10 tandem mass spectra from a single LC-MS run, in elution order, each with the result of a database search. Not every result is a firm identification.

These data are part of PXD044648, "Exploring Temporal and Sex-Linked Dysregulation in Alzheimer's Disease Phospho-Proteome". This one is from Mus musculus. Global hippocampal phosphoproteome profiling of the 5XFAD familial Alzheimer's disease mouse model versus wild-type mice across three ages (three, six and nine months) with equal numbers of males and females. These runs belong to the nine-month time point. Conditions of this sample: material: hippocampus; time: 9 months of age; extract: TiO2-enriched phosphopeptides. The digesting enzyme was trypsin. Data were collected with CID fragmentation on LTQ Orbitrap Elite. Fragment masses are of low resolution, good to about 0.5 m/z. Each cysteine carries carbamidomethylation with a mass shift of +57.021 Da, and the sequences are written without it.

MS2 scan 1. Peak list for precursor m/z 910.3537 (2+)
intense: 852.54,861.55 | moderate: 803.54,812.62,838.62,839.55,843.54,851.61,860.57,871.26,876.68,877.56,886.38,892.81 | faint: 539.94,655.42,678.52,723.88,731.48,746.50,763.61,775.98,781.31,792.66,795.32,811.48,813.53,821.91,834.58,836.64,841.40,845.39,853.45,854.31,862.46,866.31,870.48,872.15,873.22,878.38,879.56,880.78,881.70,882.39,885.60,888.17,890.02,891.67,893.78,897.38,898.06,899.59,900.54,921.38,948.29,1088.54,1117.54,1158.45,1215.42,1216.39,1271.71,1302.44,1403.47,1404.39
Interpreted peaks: b7 (877.56); y9-H3PO4 (845.39); b8-H3PO4 (866.31); b10-H2O (1088.54); b13-H3PO4 (1403.47); parent-H3PO4++ (861.55); b7 M+1 (878.38); b13-H3PO4 M+1 (1404.39)
Ranked matches:
  S[Phospho]RTAS[Phospho]LTSAAS[Phospho]IDGSR - unlikely, 15%
  S[Phospho]RT[Phospho]ASLTSAAS[Phospho]IDGSR - unlikely, 5%
  SRT[Phospho]AS[Phospho]LTSAAS[Phospho]IDGSR - unlikely, 5%
The doubt is over which residue is modified.
Neutral mass: 1818.693 Da

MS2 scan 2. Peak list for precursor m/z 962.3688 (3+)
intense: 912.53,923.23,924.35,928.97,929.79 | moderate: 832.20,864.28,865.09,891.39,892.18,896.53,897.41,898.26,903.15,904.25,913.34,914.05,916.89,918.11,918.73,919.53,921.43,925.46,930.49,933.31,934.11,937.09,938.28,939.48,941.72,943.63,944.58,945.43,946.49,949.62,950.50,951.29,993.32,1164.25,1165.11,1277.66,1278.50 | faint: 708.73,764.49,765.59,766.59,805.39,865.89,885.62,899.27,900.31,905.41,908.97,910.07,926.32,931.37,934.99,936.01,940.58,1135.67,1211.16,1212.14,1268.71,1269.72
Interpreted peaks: y6 (764.49); y16++ (949.62); y17-H3PO4++ (944.58); parent-H3PO4+++ (928.97)
Ranked matches:
  SLEPESQQSS[Phospho]AEN[Deamidated]S[Phospho]PSDGESSQTWR via the M+1 peak - unlikely, 20%
  SLEPESQQSS[Phospho]AENS[Phospho]PSDGESSQTWR via the M+2 peak - unlikely, 5%
Either deamidation, or the instrument picked a heavier isotope.
Neutral mass: 2884.085 Da (M+1 peak)

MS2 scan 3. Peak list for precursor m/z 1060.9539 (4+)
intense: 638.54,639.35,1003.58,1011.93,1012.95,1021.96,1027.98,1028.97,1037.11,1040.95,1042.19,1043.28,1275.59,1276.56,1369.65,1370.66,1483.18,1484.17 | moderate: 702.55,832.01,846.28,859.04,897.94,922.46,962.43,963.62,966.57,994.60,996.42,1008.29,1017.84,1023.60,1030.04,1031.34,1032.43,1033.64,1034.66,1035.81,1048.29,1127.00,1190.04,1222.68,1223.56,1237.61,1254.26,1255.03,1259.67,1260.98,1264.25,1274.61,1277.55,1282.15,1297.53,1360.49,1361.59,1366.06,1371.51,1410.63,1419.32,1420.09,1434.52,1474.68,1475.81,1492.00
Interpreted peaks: y7 (922.46); y10 +PQQ (1275.59); y10++ (638.54); y11++ +Q (702.55); y22++ (1361.59); b11 (1237.61); b21++ (1190.04); b24++ +ETE (1369.65); b25++ +V (1419.32); b26++ +Q (1483.18); b8-NH3 (846.28); y10 M+1 (1276.56)
Ranked matches:
  YGTELNQGDMKPPSY[Phospho]DSDEGNETEVQPQQNSQLM[Oxidation]WK via the M+1 peak - unlikely, 30%
  YGTELNQGDMKPPSYDS[Phospho]DEGNETEVQPQQNSQLM[Oxidation]WK via the M+1 peak - unlikely, 30%
  YGTELNQGDMKPPS[Phospho]YDSDEGNETEVQPQQNSQLM[Oxidation]WK via the M+1 peak - unlikely, 15%
The doubt is over which residue is modified.
Neutral mass: 4239.786 Da (M+1 peak)

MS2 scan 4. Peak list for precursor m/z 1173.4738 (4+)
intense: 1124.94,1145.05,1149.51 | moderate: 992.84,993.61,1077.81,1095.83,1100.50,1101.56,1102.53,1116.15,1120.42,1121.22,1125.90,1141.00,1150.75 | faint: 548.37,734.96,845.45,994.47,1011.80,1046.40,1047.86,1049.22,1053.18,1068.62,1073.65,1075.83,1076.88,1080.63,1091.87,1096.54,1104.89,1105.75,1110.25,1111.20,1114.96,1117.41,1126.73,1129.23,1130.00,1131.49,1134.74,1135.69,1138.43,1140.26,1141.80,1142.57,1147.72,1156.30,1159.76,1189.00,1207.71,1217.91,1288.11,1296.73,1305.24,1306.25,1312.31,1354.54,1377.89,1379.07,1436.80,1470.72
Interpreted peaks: -
Ranked matches: no peptide assigned
Neutral mass: 4689.866 Da

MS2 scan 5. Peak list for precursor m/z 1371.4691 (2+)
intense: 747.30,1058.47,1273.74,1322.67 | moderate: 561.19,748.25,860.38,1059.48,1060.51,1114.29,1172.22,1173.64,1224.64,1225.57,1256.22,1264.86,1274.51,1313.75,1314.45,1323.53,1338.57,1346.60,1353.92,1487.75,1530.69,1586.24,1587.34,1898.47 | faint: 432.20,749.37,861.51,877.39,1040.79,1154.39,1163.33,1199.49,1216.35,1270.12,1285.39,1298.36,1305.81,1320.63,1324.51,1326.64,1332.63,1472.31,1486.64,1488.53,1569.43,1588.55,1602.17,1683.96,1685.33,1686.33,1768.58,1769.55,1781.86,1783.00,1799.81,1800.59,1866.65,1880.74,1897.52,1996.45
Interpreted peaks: y3 +EQR (432.20); y4 +E (561.19); y5 +W (747.30); y6 +L (860.38); y8 +PT (1058.47); y11 +S[Phospho]FN (1486.64); y13 +S[Phospho]D (1768.58); y17++ (1163.33); y19++ +ED (1285.39); b10 (1256.22); y14-NH3 (1866.65); y16-H3PO4++ (1040.79); y17-H3PO4++ (1114.29); y18-H3PO4++ (1172.22); b12-H3PO4 (1472.31); b13-H3PO4 (1586.24); b16-H3PO4 (1897.52); parent-H3PO4++ (1322.67); y5 M+1 (748.25); y6 M+1 (861.51); y8 M+1 (1059.48); y13 M+1 (1769.55)
Ranked matches:
  GDEDFQS[Phospho]DS[Phospho]DS[Phospho]FNPTLWEEQR - probable, 90%
Modifications: phosphorylation on S7, phosphorylation on S9 and phosphorylation on S11
Bonds covered: 9 of 20
Protein match: Leucine-rich repeat-containing protein 7 (Lrrc7, Q80TE7)
Location: 433-453
Organism: Mus musculus
Neutral mass: 2740.924 Da

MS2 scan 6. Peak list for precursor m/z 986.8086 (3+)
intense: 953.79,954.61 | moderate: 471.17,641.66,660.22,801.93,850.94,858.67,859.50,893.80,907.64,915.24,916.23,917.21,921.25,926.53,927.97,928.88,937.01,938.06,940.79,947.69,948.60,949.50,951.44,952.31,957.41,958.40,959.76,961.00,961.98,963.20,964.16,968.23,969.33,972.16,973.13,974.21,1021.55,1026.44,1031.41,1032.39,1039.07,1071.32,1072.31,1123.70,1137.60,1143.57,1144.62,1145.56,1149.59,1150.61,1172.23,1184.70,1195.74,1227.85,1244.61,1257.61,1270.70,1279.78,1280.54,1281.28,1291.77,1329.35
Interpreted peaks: y10 (948.60); y17++ (850.94); y20++ +GAN (972.16); y21++ +V (1021.55); b8 (916.23); b11 +VGA (1143.57); b12 +N (1257.61); b17++ (893.80); b28+++ (938.06); y17-H3PO4++ (801.93); b18-H3PO4++ (927.97); parent-H3PO4+++ (953.79); b8 M+1 (917.21); y10 M+1 (949.50)
Ranked matches:
  DMQQGLKDVGANMRAGIS[Phospho]GFGGGVVEGVK via the M+1 peak - probable, 90%
Modifications: phosphorylation on S18
Bonds covered: 7 of 28
Protein match: Transmembrane and coiled-coil domains protein 2 (Tmcc2, Q80W04)
Location: 376-404
Organism: Mus musculus
Neutral mass: 2957.404 Da (M+1 peak)

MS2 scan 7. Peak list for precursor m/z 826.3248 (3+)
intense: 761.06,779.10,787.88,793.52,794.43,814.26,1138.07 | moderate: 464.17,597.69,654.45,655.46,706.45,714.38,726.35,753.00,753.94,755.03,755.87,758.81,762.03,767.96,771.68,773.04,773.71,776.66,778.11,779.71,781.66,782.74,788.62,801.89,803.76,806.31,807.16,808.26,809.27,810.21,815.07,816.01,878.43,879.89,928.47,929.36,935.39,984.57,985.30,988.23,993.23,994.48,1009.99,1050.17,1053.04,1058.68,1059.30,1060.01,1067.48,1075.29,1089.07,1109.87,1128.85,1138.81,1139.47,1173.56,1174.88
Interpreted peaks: y18++ (1059.30); y18+++ (706.45); y19++ +T (1109.87); y20++ +G (1138.07); y21++ +A (1173.56); y16-H3PO4++ (879.89); y18-H3PO4++ (1009.99); y20-H3PO4++ (1089.07); parent-H3PO4+++ (793.52)
Ranked matches:
  MAGTMET[Phospho]SEMVN[Deamidated]GAAEQRTSS[Phospho]K - unlikely, 35%
Neutral mass: 2475.953 Da

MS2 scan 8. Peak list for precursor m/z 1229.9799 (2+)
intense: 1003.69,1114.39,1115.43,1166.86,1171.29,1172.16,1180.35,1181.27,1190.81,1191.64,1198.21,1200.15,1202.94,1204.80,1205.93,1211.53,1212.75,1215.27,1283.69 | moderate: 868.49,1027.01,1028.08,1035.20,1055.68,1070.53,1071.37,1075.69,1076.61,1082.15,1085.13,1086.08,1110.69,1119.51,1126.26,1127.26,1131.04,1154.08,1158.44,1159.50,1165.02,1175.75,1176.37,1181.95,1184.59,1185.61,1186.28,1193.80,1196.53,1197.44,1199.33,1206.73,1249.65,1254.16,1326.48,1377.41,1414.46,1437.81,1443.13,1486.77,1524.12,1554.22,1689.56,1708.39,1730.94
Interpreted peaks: y10 (1114.39); y11 +T (1215.27); y11-H2O (1197.44); b10-H2O (1154.08); parent-H3PO4++ (1180.35)
Ranked matches:
  EETEGNES[Phospho]SEATS[Phospho]PVNAIYSLA via the M+1 peak - unlikely, 15%
  EETEGNESS[Phospho]EATS[Phospho]PVN[Deamidated]AIYSLA - unlikely, 10%
  EET[Phospho]EGNESSEATS[Phospho]PVNAIYSLA via the M+1 peak - unlikely, 5%
  EETEGNESS[Phospho]EATS[Phospho]PVNAIYSLA via the M+1 peak - unlikely, 5%
Neutral mass: 2457.945 Da (M+1 peak)

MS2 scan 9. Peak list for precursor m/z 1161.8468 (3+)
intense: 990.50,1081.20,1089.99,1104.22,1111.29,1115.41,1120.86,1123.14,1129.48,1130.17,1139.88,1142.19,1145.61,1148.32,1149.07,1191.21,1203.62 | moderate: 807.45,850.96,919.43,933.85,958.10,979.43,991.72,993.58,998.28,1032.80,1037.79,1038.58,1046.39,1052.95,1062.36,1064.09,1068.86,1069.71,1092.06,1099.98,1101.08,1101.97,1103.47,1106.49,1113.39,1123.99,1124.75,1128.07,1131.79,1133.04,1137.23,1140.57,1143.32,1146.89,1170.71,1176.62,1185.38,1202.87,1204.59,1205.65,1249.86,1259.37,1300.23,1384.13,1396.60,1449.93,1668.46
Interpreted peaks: y9 (919.43); y10 +A (990.50); y11 +L (1103.47); y16++ (807.45); y19++ +VDS[Phospho] (998.28); y21++ +DM (1120.86); y24++ +GSI (1249.86); y25++ +T (1300.23); b10 (1130.17); b20++ (1140.57); b21++ +T (1191.21); b10-NH3 (1113.39); b11-H3PO4 (1145.61); b21-H3PO4++ (1142.19); parent-H3PO4+++ (1129.48)
Ranked matches:
  HLS[Phospho]NVS[Phospho]STGSIDMVDS[Phospho]PQLATLADEVSASLAK - unlikely, 10%
  HLS[Phospho]NVSS[Phospho]TGSIDMVDS[Phospho]PQLATLADEVSASLAK - unlikely, 10%
  HLSNVS[Phospho]S[Phospho]TGSIDMVDS[Phospho]PQLATLADEVSASLAK - unlikely, 10%
  HLS[Phospho]NVSSTGS[Phospho]IDMVDS[Phospho]PQLATLADEVSASLAK - unlikely, 5%
The doubt is over which residue is modified.
Neutral mass: 3482.519 Da

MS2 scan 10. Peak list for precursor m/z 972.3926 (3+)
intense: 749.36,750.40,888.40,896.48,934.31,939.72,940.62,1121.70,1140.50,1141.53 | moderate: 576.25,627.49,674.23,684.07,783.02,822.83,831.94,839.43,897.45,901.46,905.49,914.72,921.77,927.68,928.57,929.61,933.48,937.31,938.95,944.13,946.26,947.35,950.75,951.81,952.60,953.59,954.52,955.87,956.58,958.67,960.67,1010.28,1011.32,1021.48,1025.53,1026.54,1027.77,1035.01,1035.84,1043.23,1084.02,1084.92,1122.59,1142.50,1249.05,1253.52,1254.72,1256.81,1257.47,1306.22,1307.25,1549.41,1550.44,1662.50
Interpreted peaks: -
Ranked matches: no reliable match
Neutral mass: 2914.156 Da